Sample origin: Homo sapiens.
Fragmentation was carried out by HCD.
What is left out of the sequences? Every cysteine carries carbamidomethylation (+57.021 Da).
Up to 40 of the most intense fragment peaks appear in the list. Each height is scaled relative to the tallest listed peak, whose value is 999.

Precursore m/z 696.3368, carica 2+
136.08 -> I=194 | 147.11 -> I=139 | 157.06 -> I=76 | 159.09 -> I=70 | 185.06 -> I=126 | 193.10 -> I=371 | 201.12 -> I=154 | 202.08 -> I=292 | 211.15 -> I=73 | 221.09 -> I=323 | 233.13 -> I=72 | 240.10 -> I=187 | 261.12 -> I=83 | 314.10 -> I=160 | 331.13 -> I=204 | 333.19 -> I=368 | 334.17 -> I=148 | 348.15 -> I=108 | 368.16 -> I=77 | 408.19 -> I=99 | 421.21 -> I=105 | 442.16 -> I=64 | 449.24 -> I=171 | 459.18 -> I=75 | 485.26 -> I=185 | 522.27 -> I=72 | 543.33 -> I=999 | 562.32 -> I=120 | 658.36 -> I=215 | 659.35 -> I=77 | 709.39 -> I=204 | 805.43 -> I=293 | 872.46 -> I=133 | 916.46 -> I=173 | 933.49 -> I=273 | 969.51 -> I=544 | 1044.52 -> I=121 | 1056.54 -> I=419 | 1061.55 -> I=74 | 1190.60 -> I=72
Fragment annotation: 147.11 (y1 +K), 333.19 (y2 +W), 543.33 (y4 +PL), 658.36 (y5 +D), 805.43 (y6 +F), 933.49 (y7 +Q), 1061.55 (y8 +Q), 1190.60 (y9 +E), 202.08 (b2 +SN), 331.13 (b3 +E), 459.18 (b4 +Q), 916.46 (y7-NH3), 1044.52 (y8-NH3), 522.27 (y8-H2O++), 185.06 (b2-NH3), 314.10 (b3-NH3), 442.16 (b4-NH3), 211.15 (internal-PL), 159.09 (immonium W)
Best hit: SNEQQFDPLWK (99%)
Mods: none; Error: +5.3 ppm; Intensity explained: 50%; Backbone bonds with an ion: 8 of 10; From protein: Protein tyrosine phosphatase domain-containing protein 1 (PTPDC1, A2A3K4); Protein's organism: Homo sapiens; Precursor neutral mass: 1390.659 Da; Residues the ladder does not order: S1-N2, P8-L9